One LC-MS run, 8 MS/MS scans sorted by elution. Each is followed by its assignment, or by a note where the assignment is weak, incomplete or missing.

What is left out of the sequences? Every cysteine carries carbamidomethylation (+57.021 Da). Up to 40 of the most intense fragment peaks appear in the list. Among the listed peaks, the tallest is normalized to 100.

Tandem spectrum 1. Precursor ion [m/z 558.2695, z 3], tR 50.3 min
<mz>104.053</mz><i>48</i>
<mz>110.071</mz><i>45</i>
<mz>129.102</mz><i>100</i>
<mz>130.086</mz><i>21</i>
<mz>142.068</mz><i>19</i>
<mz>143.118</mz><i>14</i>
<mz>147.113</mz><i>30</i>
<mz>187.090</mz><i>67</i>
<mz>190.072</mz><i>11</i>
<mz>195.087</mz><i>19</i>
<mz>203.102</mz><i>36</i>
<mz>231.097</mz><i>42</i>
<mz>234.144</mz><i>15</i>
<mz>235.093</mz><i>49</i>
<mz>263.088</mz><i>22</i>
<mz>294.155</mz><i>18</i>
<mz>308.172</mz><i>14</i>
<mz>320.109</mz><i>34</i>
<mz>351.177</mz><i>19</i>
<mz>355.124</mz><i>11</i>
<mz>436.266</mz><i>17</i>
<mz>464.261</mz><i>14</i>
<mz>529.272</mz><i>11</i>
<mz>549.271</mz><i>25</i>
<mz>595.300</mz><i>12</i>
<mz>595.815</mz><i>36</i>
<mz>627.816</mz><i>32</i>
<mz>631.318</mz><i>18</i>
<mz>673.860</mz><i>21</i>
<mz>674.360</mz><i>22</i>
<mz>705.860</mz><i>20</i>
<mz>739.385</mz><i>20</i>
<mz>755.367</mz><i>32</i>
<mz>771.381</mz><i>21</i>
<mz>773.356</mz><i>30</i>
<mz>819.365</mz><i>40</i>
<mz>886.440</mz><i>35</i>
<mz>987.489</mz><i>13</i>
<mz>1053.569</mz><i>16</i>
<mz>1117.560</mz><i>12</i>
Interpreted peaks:
imm M: 104.053
imm H: 110.071
y1-H2O: 129.102
y1-NH3: 130.086
y1: 147.113
a2: 235.093
b2: 263.088
GVH internal: 294.155
b3: 320.109
GVHG internal: 351.177
HGVK[+14.0157] internal: 436.266
y5-CH4SO: 529.272
y11-CH4SO^2+: 595.815
y11^2+: 627.816
y13-CH4SO^2+: 673.860
y13-CH4SO^2+ 13C: 674.360
y13^2+: 705.860
y14-CH4SO^2+: 739.385
y7-CH4SO: 755.367
y14^2+: 771.381
y7: 819.365
y10-CH4SO: 1053.569
y10: 1117.560
Call: MMGVHGVK[+14.0157]PEM[+15.9949]QGNK 0.85
Observed mass: 1671.787 Da

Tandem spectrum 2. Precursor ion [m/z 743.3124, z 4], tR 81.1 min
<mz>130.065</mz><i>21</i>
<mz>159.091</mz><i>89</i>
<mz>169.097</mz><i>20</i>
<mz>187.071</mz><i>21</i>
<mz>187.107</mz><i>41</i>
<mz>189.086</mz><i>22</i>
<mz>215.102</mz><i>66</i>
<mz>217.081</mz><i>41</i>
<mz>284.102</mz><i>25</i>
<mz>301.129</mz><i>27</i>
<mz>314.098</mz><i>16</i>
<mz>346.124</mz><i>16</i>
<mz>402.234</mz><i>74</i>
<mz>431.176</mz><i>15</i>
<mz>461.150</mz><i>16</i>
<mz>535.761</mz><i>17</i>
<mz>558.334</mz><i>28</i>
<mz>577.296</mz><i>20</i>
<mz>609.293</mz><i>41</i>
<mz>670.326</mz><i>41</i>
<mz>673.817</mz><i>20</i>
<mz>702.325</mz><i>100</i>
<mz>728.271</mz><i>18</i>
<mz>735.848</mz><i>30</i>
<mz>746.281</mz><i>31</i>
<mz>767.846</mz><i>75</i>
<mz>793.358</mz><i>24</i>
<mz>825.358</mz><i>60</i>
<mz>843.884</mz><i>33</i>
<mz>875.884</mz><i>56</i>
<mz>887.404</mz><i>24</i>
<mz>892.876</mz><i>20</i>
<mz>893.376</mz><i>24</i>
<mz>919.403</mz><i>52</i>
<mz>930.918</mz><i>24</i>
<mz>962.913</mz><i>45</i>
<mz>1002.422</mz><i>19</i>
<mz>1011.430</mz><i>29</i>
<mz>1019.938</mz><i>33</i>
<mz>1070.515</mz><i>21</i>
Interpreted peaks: none
Call: none found
Observed mass: 2969.220 Da

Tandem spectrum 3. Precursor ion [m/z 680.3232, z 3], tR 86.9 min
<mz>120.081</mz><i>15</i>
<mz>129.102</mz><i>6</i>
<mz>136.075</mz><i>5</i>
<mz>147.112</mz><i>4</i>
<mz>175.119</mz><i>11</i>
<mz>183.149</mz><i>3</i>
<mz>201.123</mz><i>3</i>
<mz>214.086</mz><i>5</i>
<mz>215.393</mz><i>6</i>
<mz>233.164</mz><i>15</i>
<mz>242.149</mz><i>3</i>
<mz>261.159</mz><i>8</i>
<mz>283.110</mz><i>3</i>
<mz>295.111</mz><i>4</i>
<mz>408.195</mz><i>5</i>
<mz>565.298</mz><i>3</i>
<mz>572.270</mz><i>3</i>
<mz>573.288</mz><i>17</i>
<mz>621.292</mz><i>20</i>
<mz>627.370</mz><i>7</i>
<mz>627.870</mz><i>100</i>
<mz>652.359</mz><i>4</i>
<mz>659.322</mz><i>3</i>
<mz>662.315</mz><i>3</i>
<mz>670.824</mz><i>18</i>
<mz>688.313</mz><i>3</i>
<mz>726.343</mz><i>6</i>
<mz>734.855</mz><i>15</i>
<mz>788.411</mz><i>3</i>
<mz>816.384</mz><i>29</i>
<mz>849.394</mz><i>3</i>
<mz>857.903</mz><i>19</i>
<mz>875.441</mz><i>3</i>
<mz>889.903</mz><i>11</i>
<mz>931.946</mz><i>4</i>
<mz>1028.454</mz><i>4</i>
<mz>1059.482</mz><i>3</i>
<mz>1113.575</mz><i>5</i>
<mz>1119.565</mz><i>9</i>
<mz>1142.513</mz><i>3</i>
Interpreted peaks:
imm F: 120.081
imm Y: 136.075
y1: 175.119
a2: 233.164
b2: 261.159
FM[+15.9949] internal: 295.111
b3: 408.195
y5: 573.288
y11^2+: 621.292
y12-NH3^2+: 662.315
y12^2+: 670.824
y6: 688.313
y13-NH3^2+: 726.343
y13^2+: 734.855
y14^2+: 816.384
y15-CH4SO^2+: 857.903
y15^2+: 889.903
y9: 1028.454
Call: LFM[+15.9949]YQVGRPNEN[+0.9840]GFGHR 0.99
Observed mass: 2037.948 Da

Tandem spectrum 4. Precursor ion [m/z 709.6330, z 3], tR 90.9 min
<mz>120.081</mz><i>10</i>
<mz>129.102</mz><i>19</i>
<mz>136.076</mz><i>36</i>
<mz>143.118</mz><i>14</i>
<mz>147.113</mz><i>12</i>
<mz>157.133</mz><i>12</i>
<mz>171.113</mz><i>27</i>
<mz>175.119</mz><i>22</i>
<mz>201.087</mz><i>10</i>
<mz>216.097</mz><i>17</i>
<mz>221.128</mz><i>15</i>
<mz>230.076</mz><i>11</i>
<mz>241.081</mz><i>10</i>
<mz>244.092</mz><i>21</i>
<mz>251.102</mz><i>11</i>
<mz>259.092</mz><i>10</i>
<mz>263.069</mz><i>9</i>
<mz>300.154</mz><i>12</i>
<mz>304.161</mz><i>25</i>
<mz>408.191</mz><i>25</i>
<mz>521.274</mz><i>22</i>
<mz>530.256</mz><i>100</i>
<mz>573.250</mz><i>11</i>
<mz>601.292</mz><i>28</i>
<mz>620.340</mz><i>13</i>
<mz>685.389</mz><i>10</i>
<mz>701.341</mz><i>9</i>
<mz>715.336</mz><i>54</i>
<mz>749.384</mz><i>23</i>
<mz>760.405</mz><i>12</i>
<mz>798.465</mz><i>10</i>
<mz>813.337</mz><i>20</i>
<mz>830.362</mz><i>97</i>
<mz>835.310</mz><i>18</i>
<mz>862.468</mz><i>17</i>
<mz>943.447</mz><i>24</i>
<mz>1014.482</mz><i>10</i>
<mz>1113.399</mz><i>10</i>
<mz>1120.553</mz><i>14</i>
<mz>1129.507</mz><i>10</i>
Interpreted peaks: none
Call: unknown
Observed mass: 2125.877 Da

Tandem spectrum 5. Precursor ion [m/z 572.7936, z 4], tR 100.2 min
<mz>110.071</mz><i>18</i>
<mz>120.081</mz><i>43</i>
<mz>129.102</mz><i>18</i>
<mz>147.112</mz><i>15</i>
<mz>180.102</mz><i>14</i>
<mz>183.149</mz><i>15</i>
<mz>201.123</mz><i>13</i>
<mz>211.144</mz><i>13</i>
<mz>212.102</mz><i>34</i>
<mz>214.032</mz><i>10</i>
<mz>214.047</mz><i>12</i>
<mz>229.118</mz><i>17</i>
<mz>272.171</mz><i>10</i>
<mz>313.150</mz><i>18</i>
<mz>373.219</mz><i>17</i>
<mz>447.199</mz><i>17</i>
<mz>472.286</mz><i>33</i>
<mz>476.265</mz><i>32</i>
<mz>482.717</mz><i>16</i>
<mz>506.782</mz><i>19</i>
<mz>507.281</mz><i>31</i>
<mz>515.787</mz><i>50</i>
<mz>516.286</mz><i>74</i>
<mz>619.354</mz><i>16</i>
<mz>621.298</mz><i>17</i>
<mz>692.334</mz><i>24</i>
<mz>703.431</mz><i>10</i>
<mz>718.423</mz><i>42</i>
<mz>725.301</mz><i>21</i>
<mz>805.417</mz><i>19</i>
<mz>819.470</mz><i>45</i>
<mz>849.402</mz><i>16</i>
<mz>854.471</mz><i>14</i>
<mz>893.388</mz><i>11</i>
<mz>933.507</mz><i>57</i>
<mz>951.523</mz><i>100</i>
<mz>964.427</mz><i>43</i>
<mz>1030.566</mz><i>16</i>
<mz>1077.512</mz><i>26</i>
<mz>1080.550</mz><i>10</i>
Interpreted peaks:
imm H: 110.071
y1-H2O: 129.102
y1: 147.112
a2: 201.123
b2: 229.118
y9^2+: 476.265
PGSEHL internal: 621.298
y8: 854.471
y9-H2O: 933.507
y9: 951.523
b11: 1077.512
y10-H2O: 1080.550
Call: IN[+0.9840]AVAHACPAALM[+15.9949]PGSEHLALK 0.60
Observed mass: 2287.145 Da

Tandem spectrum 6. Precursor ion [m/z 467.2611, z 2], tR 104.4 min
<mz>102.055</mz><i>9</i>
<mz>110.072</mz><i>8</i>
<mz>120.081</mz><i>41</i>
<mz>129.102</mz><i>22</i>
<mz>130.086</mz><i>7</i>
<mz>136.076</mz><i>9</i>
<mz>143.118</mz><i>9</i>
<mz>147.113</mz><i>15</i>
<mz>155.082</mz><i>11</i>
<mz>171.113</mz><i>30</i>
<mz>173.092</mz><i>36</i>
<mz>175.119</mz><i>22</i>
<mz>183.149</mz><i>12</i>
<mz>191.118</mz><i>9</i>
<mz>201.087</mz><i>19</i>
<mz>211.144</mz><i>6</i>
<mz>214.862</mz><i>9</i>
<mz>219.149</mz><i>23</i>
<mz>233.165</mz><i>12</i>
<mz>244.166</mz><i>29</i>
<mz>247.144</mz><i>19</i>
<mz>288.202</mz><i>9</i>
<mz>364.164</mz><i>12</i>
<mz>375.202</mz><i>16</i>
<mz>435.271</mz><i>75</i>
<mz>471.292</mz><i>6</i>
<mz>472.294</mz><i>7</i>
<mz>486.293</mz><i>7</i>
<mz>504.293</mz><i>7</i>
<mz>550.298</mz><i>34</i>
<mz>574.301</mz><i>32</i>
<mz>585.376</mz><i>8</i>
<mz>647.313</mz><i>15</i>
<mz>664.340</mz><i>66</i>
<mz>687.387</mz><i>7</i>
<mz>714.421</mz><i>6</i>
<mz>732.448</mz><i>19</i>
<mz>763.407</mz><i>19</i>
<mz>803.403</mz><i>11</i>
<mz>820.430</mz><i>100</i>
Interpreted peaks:
imm F: 120.081
a2: 143.118
b2: 171.113
y1: 175.119
y2: 288.202
y3: 435.271
y4: 550.298
y5-NH3: 647.313
y5: 664.340
y6: 763.407
y7-NH3: 803.403
y7: 820.430
Call: IGVNN[+0.9840]FIR 0.99
Observed mass: 932.508 Da

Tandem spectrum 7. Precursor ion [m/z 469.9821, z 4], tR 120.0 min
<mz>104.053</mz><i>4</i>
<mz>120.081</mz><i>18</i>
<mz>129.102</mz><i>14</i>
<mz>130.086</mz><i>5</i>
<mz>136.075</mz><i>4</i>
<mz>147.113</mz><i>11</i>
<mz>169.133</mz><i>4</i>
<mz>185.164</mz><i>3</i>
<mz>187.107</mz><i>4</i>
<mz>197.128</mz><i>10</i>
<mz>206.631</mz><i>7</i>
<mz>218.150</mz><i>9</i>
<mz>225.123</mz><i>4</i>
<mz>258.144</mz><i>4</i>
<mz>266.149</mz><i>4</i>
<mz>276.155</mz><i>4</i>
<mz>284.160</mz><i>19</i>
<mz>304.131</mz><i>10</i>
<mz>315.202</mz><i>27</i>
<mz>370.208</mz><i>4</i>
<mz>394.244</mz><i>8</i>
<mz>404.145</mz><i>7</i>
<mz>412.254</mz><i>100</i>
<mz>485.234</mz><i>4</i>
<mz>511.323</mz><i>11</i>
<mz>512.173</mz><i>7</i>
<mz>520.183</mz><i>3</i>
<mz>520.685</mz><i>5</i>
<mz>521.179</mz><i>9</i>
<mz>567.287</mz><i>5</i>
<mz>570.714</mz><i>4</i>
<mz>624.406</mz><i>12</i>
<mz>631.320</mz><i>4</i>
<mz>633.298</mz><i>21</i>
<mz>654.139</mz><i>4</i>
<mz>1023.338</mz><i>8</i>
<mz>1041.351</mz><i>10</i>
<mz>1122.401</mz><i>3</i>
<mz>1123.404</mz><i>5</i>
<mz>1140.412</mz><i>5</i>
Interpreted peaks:
imm M: 104.053
y1-H2O: 129.102
y1-NH3: 130.086
y1: 147.113
VP-CO internal: 169.133
VP internal: 197.128
y4^2+: 206.631
y2: 218.150
b2-NH3: 225.123
PPA internal: 266.149
y3: 315.202
y4-H2O: 394.244
y4: 412.254
y5: 511.323
LD[+21.9819]NM[+15.9949] internal: 512.173
y6: 624.406
b9-H2O: 1023.338
b9: 1041.351
b10-H2O: 1122.401
b10-NH3: 1123.404
b10: 1140.412
Call: QLDNM[+15.9949]DDGNVIIVPPAK with a sodium ion in place of a proton (+21.982 Da); the site is not settled 0.90
Observed mass: 1875.899 Da

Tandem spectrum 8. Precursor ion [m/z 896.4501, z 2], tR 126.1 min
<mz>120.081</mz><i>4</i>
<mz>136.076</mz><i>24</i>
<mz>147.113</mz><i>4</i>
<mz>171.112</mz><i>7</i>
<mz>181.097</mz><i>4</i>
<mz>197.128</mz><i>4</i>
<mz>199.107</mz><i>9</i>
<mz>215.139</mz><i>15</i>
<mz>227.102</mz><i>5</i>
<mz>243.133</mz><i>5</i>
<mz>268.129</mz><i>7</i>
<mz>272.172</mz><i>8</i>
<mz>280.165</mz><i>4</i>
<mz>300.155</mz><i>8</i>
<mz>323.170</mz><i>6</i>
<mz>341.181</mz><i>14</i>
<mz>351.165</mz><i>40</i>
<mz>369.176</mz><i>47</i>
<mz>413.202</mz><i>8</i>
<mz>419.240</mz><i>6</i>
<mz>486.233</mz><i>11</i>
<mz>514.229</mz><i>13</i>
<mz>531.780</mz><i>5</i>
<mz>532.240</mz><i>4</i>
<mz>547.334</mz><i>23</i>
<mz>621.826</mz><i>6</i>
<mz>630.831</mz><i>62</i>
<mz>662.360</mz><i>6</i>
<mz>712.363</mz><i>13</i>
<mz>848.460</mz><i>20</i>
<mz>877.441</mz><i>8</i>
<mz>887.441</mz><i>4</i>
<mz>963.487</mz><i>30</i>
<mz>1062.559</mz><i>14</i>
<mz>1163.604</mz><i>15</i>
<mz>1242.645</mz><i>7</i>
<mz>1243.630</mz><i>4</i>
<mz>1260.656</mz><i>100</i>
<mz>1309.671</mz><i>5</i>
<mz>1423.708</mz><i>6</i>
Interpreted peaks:
imm F: 120.081
imm Y: 136.076
PT-CO internal: 171.112
PT-H2O internal: 181.097
PT internal: 199.107
b3: 268.129
y2: 272.172
a4: 341.181
b4-H2O: 351.165
b4: 369.176
PTVD internal: 413.202
y3: 419.240
b5-H2O: 514.229
y9^2+: 531.780
b5: 532.240
y4: 547.334
y11-H2O^2+: 621.826
y11^2+: 630.831
y5: 662.360
y12^2+: 712.363
y7: 848.460
precursor-H2O^2+: 887.441
y8: 963.487
y9: 1062.559
y10: 1163.604
y11-H2O: 1242.645
y11-NH3: 1243.630
y11: 1260.656
y12: 1423.708
Call: LN[-17.0265]GTYPTVDSVDKFPR 0.70
Observed mass: 1790.886 Da

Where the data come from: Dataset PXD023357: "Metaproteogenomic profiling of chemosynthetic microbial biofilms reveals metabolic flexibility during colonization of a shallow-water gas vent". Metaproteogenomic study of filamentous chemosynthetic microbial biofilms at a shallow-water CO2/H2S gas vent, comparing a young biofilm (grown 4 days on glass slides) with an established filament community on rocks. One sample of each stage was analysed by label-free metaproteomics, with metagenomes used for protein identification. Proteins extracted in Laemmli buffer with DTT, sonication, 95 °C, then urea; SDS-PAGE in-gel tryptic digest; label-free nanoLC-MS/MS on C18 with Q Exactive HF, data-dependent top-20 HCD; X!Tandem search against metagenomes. The peptides result from digestion with trypsin.